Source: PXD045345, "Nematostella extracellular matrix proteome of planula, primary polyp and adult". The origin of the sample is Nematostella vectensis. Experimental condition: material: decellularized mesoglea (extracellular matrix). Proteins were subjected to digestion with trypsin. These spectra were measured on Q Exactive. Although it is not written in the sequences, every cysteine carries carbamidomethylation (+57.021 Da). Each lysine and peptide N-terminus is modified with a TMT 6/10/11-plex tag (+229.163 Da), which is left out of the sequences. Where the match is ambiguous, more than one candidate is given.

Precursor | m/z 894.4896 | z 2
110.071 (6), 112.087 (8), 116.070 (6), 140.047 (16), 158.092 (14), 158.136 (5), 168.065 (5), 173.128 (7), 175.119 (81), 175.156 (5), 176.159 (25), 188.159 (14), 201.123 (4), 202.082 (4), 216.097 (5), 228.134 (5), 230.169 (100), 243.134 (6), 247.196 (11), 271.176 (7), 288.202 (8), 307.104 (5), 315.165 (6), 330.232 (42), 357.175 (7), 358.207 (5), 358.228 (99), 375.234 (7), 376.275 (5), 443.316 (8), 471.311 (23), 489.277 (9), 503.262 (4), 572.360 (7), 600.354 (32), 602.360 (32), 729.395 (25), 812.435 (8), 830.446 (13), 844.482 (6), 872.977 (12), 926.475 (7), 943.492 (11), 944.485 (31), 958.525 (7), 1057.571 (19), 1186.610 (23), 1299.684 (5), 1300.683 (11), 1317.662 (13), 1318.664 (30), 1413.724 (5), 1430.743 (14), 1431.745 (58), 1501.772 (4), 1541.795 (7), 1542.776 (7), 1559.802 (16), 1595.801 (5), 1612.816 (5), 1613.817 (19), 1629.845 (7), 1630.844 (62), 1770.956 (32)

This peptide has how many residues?
It contains 13 residues.

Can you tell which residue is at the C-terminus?
Arginine (R).

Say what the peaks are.
175.119	y1 +R
288.202	y2 +L
375.234	y3 +S
489.277	y4 +N
602.360	y5 +I
844.482	y7 +IE
958.525	y8 +N
1317.662	y11 +EET
1430.743	y12 +L
358.228	b1 +Q
471.311	b2 +L
600.354	b3 +E
729.395	b4 +E
830.446	b5 +T
944.485	b6 +N
1057.571	b7 +I
1186.610	b8 +E
1299.684	b9 +I
158.092	y1-NH3
271.176	y2-NH3
358.207	y3-NH3
812.435	b5-H2O
926.475	b6-H2O
330.232	a1
443.316	a2
572.360	a3
173.128	internal SL-CO
201.123	internal SL
202.082	internal NS
216.097	internal TN
228.134	internal NI
243.134	internal LE
315.165	internal INS
357.175	internal NIE
112.087	imm. R-NH3
230.169	tag ion

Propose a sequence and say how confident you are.
1. QLEETNIEINSLR: 0.99